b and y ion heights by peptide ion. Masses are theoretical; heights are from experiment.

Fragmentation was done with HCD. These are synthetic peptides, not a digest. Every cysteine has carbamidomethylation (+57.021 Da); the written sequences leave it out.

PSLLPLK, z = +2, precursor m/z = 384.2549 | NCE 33
• 147.113 380 [y1]
• 185.092 170 [b2]
• 260.197 90 [y2]
• 298.176 290 [b3]
• 357.250 1000 [y3]
• 411.260 250 [b4]
• 470.334 130 [y4]
• 508.313 120 [b5]
• 583.418 90 [y5]
• 670.450 480 [y6]

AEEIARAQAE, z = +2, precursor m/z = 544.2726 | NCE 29
• 148.060 270 [y1]
• 201.087 1000 [b2]
• 219.098 370 [y2]
• 330.130 530 [b3]
• 347.156 20 [y3]
• 371.198 30 [b7²⁺]
• 379.711 70 [y7²⁺]
• 435.227 80 [b8²⁺]
• 443.214 90 [b4]
• 444.233 30 [y8²⁺]
• 470.746 30 [b9²⁺]
• 514.251 40 [b5]
• 574.294 290 [y5]
• 645.331 920 [y6]
• 670.352 100 [b6]
• 741.389 140 [b7]
• 758.416 590 [y7]
• 869.448 530 [b8]
• 887.458 930 [y8]
• 940.485 120 [b9]

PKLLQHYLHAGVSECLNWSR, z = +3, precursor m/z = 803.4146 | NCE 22
• 226.155 500 [b2]
• 339.239 250 [b3]
• 565.827 750 [b9²⁺]
• 601.346 1000 [b10²⁺]
• 629.856 250 [b11²⁺]
• 679.391 1000 [b12²⁺]
• 708.328 500 [y12²⁺]
• 787.428 250 [b14²⁺]
• 835.388 250 [y6]
• 914.931 250 [y15²⁺]
• 964.431 250 [y7]
• 978.960 250 [y16²⁺]
• 1035.502 500 [y17²⁺]
• 1051.463 1000 [y8]
• 1092.044 750 [y18²⁺]
• 1207.552 500 [y10]
• 1278.590 500 [y11]

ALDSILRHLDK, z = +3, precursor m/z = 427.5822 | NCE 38
• 147.113 830 [y1]
• 185.128 320 [b2]
• 262.140 1000 [y2]
• 375.224 300 [y3]
• 391.238 140 [y6²⁺]
• 447.780 130 [y7²⁺]
• 491.296 310 [y8²⁺]
• 512.283 190 [y4]
• 548.809 340 [y9²⁺]
• 668.384 350 [y5]
• 781.468 830 [y6]
• 894.552 210 [y7]
• 981.584 140 [y8]
• 1096.611 120 [y9]

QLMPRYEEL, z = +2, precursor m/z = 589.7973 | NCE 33
• 132.102 150 [y1]
• 242.150 160 [b2]
• 261.145 10 [y2]
• 355.179 70 [y5²⁺]
• 373.190 80 [b3]
• 403.706 30 [y6²⁺]
• 524.250 100 [b8²⁺]
• 709.352 60 [y5]
• 806.404 1000 [y6]
• 937.445 780 [y7]
• 1047.493 30 [b8]
• 1050.529 110 [y8]

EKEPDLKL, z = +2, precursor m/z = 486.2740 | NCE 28
• 132.102 470 [y1]
• 258.145 160 [b2]
• 260.197 410 [y2]
• 373.281 500 [y3]
• 387.187 360 [b3]
• 420.727 220 [b7²⁺]
• 585.361 1000 [y5]
• 599.267 250 [b5]
• 714.403 360 [y6]

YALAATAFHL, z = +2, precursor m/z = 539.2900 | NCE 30
• 235.108 1000 [b2]
• 269.161 410 [y2]
• 348.192 360 [b3]
• 416.229 160 [y3]
• 588.314 290 [y5]
• 659.351 540 [y6]
• 730.388 650 [y7]
• 843.472 550 [y8]
• 914.509 240 [y9]

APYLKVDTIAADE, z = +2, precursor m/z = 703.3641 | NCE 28
• 148.060 400 [y1]
• 169.097 150 [b2]
• 263.087 1000 [y2]
• 332.160 140 [b3]
• 334.124 250 [y3]
• 405.162 200 [y4]
• 444.745 40 [b8²⁺]
• 445.245 110 [b4]
• 501.287 120 [b9²⁺]
• 518.246 20 [y5]
• 536.805 190 [b10²⁺]
• 572.324 60 [b11²⁺]
• 573.340 60 [b5]
• 629.838 180 [b12²⁺]
• 667.846 50 [y12²⁺]
• 672.408 60 [b6]
• 787.435 50 [b7]
• 888.483 100 [b8]
• 961.484 40 [y9]
• 1001.567 220 [b9]
• 1072.604 180 [b10]
• 1074.568 40 [y10]
• 1143.641 120 [b11]
• 1237.631 50 [y11]
• 1258.668 40 [b12]

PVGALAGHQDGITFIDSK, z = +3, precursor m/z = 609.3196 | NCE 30
• 147.113 130 [y1]
• 197.128 370 [b2]
• 234.145 350 [y2]
• 254.150 110 [b3]
• 325.187 100 [b4]
• 349.172 170 [y3]
• 352.198 30 [b8²⁺]
• 438.271 20 [b5]
• 462.256 80 [y4]
• 473.741 30 [b10²⁺]
• 502.251 30 [b11²⁺]
• 609.324 1000 [y5]
• 630.815 120 [y11²⁺]
• 659.325 60 [y12²⁺]
• 694.844 170 [y13²⁺]
• 703.389 30 [b8]
• 710.372 160 [y6]
• 751.386 150 [y14²⁺]
• 786.904 70 [y15²⁺]
• 815.415 920 [y16²⁺]
• 864.949 290 [y17²⁺]
• 880.477 100 [y8]
• 995.504 130 [y9]
• 1003.496 70 [b11]
• 1123.563 110 [y10]
• 1317.643 60 [y12]

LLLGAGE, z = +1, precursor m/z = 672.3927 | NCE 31
• 148.060 130 [y1]
• 205.082 560 [y2]
• 227.175 1000 [b2]
• 276.119 230 [y3]
• 333.140 330 [y4]
• 340.259 80 [b3]
• 397.281 160 [b4]
• 446.225 670 [y5]
• 468.318 110 [b5]
• 525.340 20 [b6]
• 559.309 80 [y6]

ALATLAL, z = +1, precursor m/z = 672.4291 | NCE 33
• 132.102 27 [y1]
• 185.128 781 [b2]
• 203.139 205 [y2]
• 256.166 507 [b3]
• 316.223 55 [y3]
• 357.213 1000 [b4]
• 417.271 41 [y4]
• 470.297 315 [b5]
• 541.334 137 [b6]

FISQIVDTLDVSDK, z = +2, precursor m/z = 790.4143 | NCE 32
• 147.113 160 [y1]
• 261.160 400 [b2]
• 262.140 80 [y2]
• 348.192 130 [b3]
• 349.172 270 [y3]
• 448.240 220 [y4]
• 476.250 130 [b4]
• 563.267 200 [y5]
• 589.334 50 [b5]
• 616.822 40 [y11²⁺]
• 676.351 70 [y6]
• 688.403 40 [b6]
• 777.399 260 [y7]
• 892.426 580 [y8]
• 991.494 1000 [y9]
• 1104.578 520 [y10]
• 1232.637 50 [y11]
• 1319.669 550 [y12]